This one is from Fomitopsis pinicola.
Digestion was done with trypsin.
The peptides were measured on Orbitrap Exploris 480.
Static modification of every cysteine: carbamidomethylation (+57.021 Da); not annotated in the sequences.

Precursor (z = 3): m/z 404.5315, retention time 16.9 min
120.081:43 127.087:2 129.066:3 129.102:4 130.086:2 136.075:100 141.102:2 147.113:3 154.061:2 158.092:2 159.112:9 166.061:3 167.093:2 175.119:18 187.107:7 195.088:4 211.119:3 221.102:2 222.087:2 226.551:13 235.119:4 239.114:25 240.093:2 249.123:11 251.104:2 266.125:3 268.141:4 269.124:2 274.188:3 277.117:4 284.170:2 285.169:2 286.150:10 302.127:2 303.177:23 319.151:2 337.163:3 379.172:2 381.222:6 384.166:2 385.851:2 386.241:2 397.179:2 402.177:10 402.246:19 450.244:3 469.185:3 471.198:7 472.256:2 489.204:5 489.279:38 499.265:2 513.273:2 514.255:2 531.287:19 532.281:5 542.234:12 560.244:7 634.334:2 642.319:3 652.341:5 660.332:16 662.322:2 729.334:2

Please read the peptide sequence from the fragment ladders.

The precursor, m/z 404.5315 with charge state 3+, has neutral mass 1210.573 Da.

Take water plus a proton (19.018) as the start and read the y series from the C-terminus:
y1 175.119: +156.101 = R
y2 303.177: +128.058 = Q
y3 402.246: +99.069 = V
y4 489.279: +87.033 = S
y5 652.341: +163.062 = Y
Subtracting the last y ion from MH+: 559.24 = a stretch that the mass alone does not identify

Beginning at a proton (1.007), read the b ions from the N-terminus:
b2 239.114: +238.107 = possibly H + T (order not shown)
b3 402.177: +163.063 = Y
b4 489.204: +87.027 = S
b5 560.244: +71.040 = A

The steps fix [gap 238.107]YSAYSVQR, where a mass stands for residues that they leave open.

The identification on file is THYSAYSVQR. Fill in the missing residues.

TH accounts for the 238.107 gap (calc. 238.107).
Calculated mass 1210.573 Da; observed 1210.573 Da.

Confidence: 99%
Matched peaks:
175.119 → y1
303.177 → y2
402.246 → y3
489.279 → y4
652.341 → y5
239.114 → b2
402.177 → b3
489.204 → b4
560.244 → b5
158.092 → y1-NH3
285.169 → y2-H2O
286.150 → y2-NH3
472.256 → y4-NH3
634.334 → y5-H2O
221.102 → b2-H2O
384.166 → b3-H2O
471.198 → b4-H2O
542.234 → b5-H2O
211.119 → a2
159.112 → internal SV-CO
187.107 → internal SV
251.104 → internal YS
136.075 → imm(Y)